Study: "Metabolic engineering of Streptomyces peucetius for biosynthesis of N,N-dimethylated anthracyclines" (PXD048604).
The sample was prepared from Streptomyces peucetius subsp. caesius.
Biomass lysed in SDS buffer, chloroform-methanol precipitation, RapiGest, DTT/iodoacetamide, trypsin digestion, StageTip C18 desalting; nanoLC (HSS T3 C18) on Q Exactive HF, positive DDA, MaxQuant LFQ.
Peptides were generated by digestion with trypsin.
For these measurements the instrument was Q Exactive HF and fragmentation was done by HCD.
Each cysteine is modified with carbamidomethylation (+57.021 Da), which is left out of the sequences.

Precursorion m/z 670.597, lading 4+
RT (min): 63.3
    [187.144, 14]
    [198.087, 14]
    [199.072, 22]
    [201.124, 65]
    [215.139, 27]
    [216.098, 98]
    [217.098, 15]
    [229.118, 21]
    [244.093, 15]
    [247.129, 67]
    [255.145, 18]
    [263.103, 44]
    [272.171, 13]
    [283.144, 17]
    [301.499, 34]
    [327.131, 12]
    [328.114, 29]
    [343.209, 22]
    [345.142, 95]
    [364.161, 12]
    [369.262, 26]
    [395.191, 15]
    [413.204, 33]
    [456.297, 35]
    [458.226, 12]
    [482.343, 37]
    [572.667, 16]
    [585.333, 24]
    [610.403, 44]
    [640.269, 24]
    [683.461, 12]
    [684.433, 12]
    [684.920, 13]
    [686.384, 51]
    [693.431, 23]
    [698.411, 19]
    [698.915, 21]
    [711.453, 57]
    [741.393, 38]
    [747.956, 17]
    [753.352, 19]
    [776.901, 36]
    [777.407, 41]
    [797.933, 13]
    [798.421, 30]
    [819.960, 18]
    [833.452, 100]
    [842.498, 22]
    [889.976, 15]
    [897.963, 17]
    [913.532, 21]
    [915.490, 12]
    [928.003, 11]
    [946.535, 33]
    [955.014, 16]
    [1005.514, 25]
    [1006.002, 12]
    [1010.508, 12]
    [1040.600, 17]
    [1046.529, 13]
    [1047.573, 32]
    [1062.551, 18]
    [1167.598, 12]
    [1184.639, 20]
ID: TNEIAPIQLRPHPHEFELYFDI, probability 60%
Neutral mass: 2678.359 Da
Ion assignments: 198.087 b2-H2O; 199.072 b2-NH3; 216.098 b2; 229.118 y2-H2O; 247.129 y2; 327.131 b3-H2O; 328.114 b3-NH3; 345.142 b3; 364.161 internal PHE; 458.226 b4; 741.393 y18+++; 1005.514 b17++